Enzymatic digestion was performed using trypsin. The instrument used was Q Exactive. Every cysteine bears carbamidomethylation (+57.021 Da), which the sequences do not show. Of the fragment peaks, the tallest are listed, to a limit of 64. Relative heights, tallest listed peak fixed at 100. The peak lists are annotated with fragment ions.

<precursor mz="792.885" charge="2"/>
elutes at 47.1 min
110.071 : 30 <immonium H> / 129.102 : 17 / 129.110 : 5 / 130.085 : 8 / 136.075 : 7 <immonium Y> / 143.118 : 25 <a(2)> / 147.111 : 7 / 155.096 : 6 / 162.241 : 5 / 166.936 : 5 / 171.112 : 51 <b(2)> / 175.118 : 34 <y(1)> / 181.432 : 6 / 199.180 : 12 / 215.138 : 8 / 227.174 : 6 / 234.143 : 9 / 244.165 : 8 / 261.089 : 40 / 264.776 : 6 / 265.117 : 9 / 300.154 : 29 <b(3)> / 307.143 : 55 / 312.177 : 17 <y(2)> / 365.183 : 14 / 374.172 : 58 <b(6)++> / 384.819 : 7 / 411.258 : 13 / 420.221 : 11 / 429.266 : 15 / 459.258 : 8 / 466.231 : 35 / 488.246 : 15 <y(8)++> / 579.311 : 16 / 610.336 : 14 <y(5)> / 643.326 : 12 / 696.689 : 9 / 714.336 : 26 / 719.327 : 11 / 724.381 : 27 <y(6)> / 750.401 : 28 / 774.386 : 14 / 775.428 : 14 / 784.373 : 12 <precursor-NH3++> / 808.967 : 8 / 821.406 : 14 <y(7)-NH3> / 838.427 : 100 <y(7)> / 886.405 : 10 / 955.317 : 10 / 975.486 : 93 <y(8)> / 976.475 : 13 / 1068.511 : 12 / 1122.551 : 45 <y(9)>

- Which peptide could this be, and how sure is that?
  GLEYFHNNGQIHR, probability 0.99